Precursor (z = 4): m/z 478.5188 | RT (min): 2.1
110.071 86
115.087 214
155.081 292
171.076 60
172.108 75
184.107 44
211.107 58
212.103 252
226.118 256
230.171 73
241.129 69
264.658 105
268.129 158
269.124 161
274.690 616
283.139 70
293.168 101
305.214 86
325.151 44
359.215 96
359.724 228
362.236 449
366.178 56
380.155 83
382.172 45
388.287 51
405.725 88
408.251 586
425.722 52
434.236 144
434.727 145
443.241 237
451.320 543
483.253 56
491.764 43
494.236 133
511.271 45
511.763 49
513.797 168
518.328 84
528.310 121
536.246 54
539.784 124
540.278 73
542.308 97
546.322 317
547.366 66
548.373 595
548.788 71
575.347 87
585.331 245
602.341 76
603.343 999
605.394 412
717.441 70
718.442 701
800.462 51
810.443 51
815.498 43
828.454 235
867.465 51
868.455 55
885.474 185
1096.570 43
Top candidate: (+304.21)-GPSGPQGPGGPP(+15.99)GPK(+304.21) (prob. 0.90)
Mods: a TMTpro tag on the N-terminus, oxidation on P12 and a TMTpro tag on K15 | Theoretical neutral mass: 1910.0507 Da | Share of listed intensity explained: 77% | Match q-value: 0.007 | Protein's organism: Homo sapiens
Peak identities:
y1: 451.320
y2: 548.373
y2(2+): 274.690
y3: 605.394
y4: 718.442
y4(2+): 359.724
y5: 815.498
y5(2+): 408.251
y8(2+): 513.797
y9(2+): 542.308
b1: 362.236
b3: 546.322
b4: 603.343
b6: 828.454
b7: 885.474
b10: 1096.570
b3-H2O: 528.310
b4-H2O: 585.331
b6-H2O: 810.443
b7-H2O: 867.465
b7-NH3: 868.455
a3: 518.328
a4: 575.347
a6: 800.462
int(GP): 155.081
int(P(+15.99)G): 171.076
int(PP(+15.99)): 211.107
int(GPG): 212.103
int(PQ): 226.118
int(GPP(+15.99)): 268.129
int(GPGG): 269.124
int(GPQ): 283.139
int(GGPP(+15.99)): 325.151
int(PQGPGG): 494.236
tag ion: 305.214

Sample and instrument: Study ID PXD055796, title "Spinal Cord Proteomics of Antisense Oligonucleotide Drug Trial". Sample origin: Homo sapiens. Experimental condition: run type: fraction series; material: spinal cord tissue; extract: high-pH reversed-phase peptide fraction; fraction: 87. The enzyme used for digestion was trypsin. Spectra from Orbitrap Astral, fragmentation method HCD.